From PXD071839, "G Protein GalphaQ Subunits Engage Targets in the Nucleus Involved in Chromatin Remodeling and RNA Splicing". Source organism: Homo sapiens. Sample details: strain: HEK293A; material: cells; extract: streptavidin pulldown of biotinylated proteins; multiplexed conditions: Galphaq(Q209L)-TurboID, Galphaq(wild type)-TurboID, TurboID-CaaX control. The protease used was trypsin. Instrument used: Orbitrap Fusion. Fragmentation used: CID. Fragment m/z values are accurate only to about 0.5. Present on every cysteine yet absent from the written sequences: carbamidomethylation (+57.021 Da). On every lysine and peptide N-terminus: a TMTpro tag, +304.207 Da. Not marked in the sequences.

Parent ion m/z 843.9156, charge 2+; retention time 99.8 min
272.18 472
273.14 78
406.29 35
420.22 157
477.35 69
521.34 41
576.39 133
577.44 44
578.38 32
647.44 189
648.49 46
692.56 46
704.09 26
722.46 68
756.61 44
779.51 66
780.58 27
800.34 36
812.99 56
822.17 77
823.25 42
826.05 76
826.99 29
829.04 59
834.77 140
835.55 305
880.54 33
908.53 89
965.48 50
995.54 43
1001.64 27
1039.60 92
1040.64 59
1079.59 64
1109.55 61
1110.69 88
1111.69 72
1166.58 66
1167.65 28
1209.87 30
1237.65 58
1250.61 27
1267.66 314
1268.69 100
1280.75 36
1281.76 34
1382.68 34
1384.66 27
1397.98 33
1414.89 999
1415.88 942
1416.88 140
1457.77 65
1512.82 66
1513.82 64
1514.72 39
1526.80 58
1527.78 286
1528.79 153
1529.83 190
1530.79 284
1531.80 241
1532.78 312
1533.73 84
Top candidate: DTSNWSNQFQR
Confidence: 0.99
Theoretical neutral mass: 1685.8082 Da
Share of listed intensity explained: 21%
Backbone bonds with an ion: 10 of 10
Neutral mass: 1685.817 Da
Ion assignments:
272.18 472 unknown
273.14 78 unknown
406.29 35 unknown
420.22 157 b1
477.35 69 unknown
521.34 41 b2
576.39 133 unknown
577.44 44 unknown
578.38 32 unknown
647.44 189 unknown
648.49 46 unknown
692.56 46 y5
704.09 26 unknown
722.46 68 b4
756.61 44 unknown
779.51 66 y6
780.58 27 y6+i
800.34 36 unknown
812.99 56 unknown
822.17 77 unknown
823.25 42 unknown
826.05 76 unknown
826.99 29 unknown
829.04 59 unknown
834.77 140 p-H2O(2+)
835.55 305 unknown
880.54 33 a5
908.53 89 b5
965.48 50 y7
995.54 43 b6
1001.64 27 unknown
1039.60 92 unknown
1040.64 59 unknown
1079.59 64 y8
1109.55 61 b7
1110.69 88 unknown
1111.69 72 unknown
1166.58 66 y9
1167.65 28 y9+i
1209.87 30 unknown
1237.65 58 b8
1250.61 27 y10-NH3
1267.66 314 y10
1268.69 100 y10+i
1280.75 36 unknown
1281.76 34 unknown
1382.68 34 unknown
1384.66 27 b9
1397.98 33 unknown
1414.89 999 unknown
1415.88 942 unknown
1416.88 140 unknown
1457.77 65 unknown
1512.82 66 b10
1513.82 64 b10+i
1514.72 39 unknown
1526.80 58 unknown
1527.78 286 unknown
1528.79 153 unknown
1529.83 190 unknown
1530.79 284 unknown
1531.80 241 unknown
1532.78 312 unknown
1533.73 84 unknown